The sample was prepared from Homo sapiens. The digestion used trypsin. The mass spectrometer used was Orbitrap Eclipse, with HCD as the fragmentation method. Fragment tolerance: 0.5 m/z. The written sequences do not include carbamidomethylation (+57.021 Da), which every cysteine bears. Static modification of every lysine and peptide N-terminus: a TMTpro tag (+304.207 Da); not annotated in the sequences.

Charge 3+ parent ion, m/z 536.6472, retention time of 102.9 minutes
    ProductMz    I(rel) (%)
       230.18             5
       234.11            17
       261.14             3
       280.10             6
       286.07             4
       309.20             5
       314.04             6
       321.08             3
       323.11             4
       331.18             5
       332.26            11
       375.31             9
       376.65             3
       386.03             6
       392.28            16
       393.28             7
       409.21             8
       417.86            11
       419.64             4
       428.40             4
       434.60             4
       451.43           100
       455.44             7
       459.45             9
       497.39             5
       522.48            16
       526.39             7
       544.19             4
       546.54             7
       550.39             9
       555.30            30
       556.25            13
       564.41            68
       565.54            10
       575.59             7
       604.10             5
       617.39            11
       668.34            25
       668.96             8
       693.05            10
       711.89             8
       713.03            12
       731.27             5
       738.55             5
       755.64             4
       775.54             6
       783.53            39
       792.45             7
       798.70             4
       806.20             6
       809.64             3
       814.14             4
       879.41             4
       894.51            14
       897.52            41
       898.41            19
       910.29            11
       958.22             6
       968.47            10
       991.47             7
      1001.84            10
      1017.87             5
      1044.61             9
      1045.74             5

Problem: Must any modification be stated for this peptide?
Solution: No, none.

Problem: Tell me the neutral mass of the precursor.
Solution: First m/z − 1.00728, then × 3: 1606.920 Da.

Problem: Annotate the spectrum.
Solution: b1 or b4^2+ (392.28); y1 (451.43); b2 (555.30); b2 isotope (556.25); y2 (564.41); y2 isotope (565.54); b3 (668.34); b4 (783.53); b5 (897.52); b5 isotope (898.41); b6 (1044.61); b6 isotope (1045.74)

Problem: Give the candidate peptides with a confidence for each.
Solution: SYLDNFIK
Confidence: confident, 99%

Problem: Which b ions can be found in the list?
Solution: b2, b3, b4, b5 and b6.